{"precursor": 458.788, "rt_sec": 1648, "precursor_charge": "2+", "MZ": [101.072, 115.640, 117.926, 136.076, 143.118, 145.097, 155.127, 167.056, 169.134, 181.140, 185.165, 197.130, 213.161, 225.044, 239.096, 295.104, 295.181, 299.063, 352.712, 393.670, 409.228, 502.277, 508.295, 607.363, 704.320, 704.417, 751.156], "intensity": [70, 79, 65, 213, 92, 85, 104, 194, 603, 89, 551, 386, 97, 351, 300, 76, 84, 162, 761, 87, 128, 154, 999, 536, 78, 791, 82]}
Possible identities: {"LVPVVNNR[Label:13C(6)]": "secure"}
Mods: a heavy SILAC label on R8 | Chemical formula: C34[13C]6H71N13O11 | Calculated mass: 915.5597 Da | Bond coverage: 6 of 7 | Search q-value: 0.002 | Protein: Dystroglycan 1 (DAG1, Q14118) | Protein's organism: Homo sapiens | Measured neutral mass: 915.561 Da
Peak annotations: 181.140 [y1+]; 295.181 [y2+]; 409.228 [y3+]; 508.295 [y4+]; 607.363 [y5+]; 704.417 [y6+]; 352.712 [y6++]; 213.161 [b2+]; 185.165 [a2+]; 169.134 [VP-CO internal]; 197.130 [VP internal]

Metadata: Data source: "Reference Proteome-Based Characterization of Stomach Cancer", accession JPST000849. The sample comes from Homo sapiens. Gastric cancer cell lysates mixed with a heavy SILAC-labelled reference proteome, digested, peptides fractionated, and fractions analysed by LC-MS/MS on a Q Exactive. Conditions of this sample: strain: MKN-74; material: cells; health: stomach cancer; fraction: fraction 7. The proteins were cleaved with trypsin. The fragmentation method was HCD, and the measurements were made on Q Exactive.